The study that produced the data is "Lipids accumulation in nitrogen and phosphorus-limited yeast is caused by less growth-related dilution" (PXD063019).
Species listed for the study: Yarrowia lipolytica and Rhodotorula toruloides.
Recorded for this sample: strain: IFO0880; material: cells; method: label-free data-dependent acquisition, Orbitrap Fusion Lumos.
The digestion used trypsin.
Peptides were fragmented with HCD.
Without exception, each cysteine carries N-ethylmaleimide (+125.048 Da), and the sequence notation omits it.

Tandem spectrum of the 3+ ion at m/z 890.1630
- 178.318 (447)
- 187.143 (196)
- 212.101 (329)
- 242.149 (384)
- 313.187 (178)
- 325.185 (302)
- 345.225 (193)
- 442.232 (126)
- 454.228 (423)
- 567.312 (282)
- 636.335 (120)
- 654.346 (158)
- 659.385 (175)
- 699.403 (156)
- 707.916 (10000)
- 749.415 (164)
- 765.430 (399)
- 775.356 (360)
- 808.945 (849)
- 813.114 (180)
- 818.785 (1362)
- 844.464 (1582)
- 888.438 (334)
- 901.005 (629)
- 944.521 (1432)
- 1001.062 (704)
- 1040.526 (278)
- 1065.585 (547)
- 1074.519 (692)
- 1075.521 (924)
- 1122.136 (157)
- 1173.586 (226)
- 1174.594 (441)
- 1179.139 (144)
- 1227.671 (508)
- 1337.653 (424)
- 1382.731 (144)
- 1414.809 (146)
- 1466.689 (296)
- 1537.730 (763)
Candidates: {"TLPNLELSLASDPPPAAVQAARPLAR": 0.90}
PTMs: none
Chemical formula: C118H198N34O36
Calculated monoisotopic mass: 2667.4708 Da
Precursor mass error: -1.4 ppm
Matched intensity: 76%
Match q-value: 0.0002
Order taken from the database: T1-L2, P14-R26
Labelled peaks:
a2: 187.14
internal PN: 212.10
internal AAV: 242.15
internal LPN: 325.19
internal PNLE: 454.23
internal PNLEL: 567.31
internal PNLELS: 654.35
y13(2+): 659.39
y14-NH3(2+): 699.40
y14(2+): 707.92
y15(2+): 765.43
y16(2+): 808.95
y24(3+): 818.79
y17(2+): 844.46
y18(2+): 901.01
y19(2+): 944.52
y20(2+): 1001.06
y21(2+): 1065.59
y22(2+): 1122.14
y23(2+): 1179.14
y24(2+): 1227.67